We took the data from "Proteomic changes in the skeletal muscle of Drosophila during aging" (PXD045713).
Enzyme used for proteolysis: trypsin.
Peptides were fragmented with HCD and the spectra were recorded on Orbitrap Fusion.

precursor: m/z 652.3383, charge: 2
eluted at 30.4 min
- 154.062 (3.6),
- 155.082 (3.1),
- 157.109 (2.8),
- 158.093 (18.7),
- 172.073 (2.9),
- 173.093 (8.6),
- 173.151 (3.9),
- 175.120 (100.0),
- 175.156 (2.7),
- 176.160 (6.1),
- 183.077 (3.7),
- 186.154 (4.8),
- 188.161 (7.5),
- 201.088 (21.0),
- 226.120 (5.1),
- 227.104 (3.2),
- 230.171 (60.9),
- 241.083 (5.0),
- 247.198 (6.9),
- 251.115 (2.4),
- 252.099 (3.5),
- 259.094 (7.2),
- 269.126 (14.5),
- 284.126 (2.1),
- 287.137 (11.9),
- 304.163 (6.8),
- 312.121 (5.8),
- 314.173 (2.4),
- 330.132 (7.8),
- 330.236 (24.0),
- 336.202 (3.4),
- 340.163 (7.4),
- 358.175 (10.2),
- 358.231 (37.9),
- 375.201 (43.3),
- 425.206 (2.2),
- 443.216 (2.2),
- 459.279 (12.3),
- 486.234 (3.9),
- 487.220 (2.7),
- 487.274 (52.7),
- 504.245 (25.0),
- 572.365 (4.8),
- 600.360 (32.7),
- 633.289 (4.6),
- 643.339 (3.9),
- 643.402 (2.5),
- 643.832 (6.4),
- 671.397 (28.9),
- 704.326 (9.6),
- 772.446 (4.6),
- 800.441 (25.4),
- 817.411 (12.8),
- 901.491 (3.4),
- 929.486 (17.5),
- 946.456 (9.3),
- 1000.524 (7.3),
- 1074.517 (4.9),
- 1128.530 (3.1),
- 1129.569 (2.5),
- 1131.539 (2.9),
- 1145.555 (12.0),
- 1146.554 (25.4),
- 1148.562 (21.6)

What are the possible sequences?
[+229.1629]-QELAEEAER
Assignment confidence: 99%
Other candidates: -

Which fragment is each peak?
y1 at 175.120 | y2 at 304.163 | y3 at 375.201 | y4 at 504.245 | y5 at 633.289 | y6 at 704.326 | y7 at 817.411 | y8 at 946.456 | b1 at 358.231 | b2 at 487.274 | b3 at 600.360 | b4 at 671.397 | b5 at 800.441 | b6 at 929.486 | b7 at 1000.524 | b8 at 1129.569 | y1-18 at 157.109 | y1-17 at 158.093 | y2-17 at 287.137 | y3-17 at 358.175 | y4-18 at 486.234 | y4-17 at 487.220 | a1 at 330.236 | a2 at 459.279 | a3 at 572.365 | a4 at 643.402 | a5 at 772.446 | a6 at 901.491 | precursor-18^2 at 643.339 | precursor-17^2 at 643.832 | internal-AE-28 at 173.093 | internal-AE-18 at 183.077 | internal-AE at 201.088 | internal-EE-18 at 241.083 | internal-EE at 259.094 | internal-AEE-18 at 312.121 | internal-ELA at 314.173 | internal-AEE at 330.132 | internal-ELAE at 443.216 | intact tag at 230.171

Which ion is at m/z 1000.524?
The peak at m/z 1000.524 comes from b7, that is, the first 7 residues (QELAEEA), charge 1+.

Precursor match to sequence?
The calculated m/z equals 652.3382; accordingly, the error equals +0.2 ppm.